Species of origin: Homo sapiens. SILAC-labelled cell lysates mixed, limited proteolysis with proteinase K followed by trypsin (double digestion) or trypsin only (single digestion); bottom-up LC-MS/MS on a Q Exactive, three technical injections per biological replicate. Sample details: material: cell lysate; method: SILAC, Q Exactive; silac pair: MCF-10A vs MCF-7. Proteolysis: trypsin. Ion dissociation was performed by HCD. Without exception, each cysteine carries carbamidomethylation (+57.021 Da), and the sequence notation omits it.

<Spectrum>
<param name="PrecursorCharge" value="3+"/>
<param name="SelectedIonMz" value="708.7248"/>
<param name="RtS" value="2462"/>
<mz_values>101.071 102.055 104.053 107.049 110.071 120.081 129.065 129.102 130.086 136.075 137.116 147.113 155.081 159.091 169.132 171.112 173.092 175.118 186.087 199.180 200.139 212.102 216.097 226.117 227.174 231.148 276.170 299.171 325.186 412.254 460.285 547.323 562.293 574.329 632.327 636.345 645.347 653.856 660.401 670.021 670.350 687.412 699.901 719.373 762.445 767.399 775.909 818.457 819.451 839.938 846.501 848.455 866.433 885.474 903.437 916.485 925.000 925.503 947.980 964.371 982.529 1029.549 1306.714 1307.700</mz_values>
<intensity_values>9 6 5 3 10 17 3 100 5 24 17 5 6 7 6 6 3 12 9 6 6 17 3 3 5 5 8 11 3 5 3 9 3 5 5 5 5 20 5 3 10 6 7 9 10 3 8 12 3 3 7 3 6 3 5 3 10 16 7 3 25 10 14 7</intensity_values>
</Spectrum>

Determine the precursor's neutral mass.
Result 2123.153 Da; calc: (m/z − 1.00728) × 3.

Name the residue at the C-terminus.
Lysine (K)

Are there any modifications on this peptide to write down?
Modifications to report: none.

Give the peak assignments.
- Q immonium, 101.071
- M immonium, 104.053
- F immonium, 120.081
- y1-H2O, 129.102
- y1-NH3, 130.086
- Y immonium, 136.075
- y1, 147.113
- b2, 276.170
- internal GQI, 299.171
- internal PNI, 325.186
- internal GQIL, 412.254
- b5, 574.329
- y12-NH3^2+, 645.347
- y12^2+, 653.856
- b6, 687.412
- y13^2+, 719.373
- y7, 762.445
- y14-NH3^2+, 767.399
- y14^2+, 775.909
- b7, 818.457
- b16-NH3^2+, 866.433
- y17-NH3^2+, 916.485
- y17^2+, 925.000
- y8, 925.503
- y9, 982.529
- b9, 1029.549
- y12, 1306.714

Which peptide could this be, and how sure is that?
1) FKGQILMPNIGYGSNKKTK, probability 0.99

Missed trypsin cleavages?
After K2, K16 and K17; 3 in total.

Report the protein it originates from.
Large ribosomal subunit protein eL32 (RPL32, P62910), residues 49 to 67.

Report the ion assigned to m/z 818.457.
m/z 818.457: b7, the first 7 residues (FKGQILM), charge 1+.

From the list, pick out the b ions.
b2, b5, b6, b7 and b9.